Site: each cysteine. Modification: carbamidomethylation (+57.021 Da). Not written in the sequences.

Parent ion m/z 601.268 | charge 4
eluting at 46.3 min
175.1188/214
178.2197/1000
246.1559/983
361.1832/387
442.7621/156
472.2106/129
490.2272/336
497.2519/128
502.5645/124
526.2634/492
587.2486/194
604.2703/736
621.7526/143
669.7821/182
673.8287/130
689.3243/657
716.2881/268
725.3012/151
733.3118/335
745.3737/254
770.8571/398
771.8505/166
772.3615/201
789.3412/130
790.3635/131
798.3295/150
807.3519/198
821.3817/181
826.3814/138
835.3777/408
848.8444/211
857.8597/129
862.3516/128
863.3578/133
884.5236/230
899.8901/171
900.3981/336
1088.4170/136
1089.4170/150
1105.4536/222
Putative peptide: K(gg)PDAYTEQLHNEEENEDAR, firm
Monoisotopic mass: 2401.0418 Da
Cleavages seen: 12 of 18
Protein match: Proton-transporting V-type ATPase complex assembly regulator TMEM9 (TMEM9, Q9P0T7)
Position in protein: 118-136
Protein's organism: Homo sapiens
Neutral mass: 2401.043 Da
Fragment matches:
175.1188/214 [y1]
178.2197/1000 [unassigned]
246.1559/983 [y2]
361.1832/387 [y3]
442.7621/156 [unassigned]
472.2106/129 [y4-H2O]
490.2272/336 [y4]
497.2519/128 [unassigned]
502.5645/124 [unassigned]
526.2634/492 [b4]
587.2486/194 [y5-NH3]
604.2703/736 [y5]
621.7526/143 [y10²⁺]
669.7821/182 [y11-NH3²⁺]
673.8287/130 [unassigned]
689.3243/657 [b5]
716.2881/268 [y6-NH3]
725.3012/151 [unassigned]
733.3118/335 [y6]
745.3737/254 [unassigned]
770.8571/398 [b12²⁺]
771.8505/166 [unassigned]
772.3615/201 [b6-H2O]
789.3412/130 [unassigned]
790.3635/131 [b6]
798.3295/150 [y13-NH3²⁺]
807.3519/198 [unassigned]
821.3817/181 [unassigned]
826.3814/138 [b13-H2O²⁺]
835.3777/408 [b13²⁺]
848.8444/211 [y14-NH3²⁺]
857.8597/129 [unassigned]
862.3516/128 [y7]
863.3578/133 [y7 iso1]
884.5236/230 [unassigned]
899.8901/171 [b14²⁺]
900.3981/336 [b14²⁺ iso1]
1088.4170/136 [y9-NH3]
1089.4170/150 [y9-NH3 iso1]
1105.4536/222 [y9]

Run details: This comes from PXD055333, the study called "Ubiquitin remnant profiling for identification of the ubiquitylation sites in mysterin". The specimen is from Homo sapiens. Sample conditions: strain: HEK293T; material: cells; genotype: mysterin wild type overexpression; extract: K-ε-GG ubiquitin remnant peptide enrichment. Proteolysis was carried out with trypsin. These are HCD spectra acquired on Orbitrap Fusion Lumos.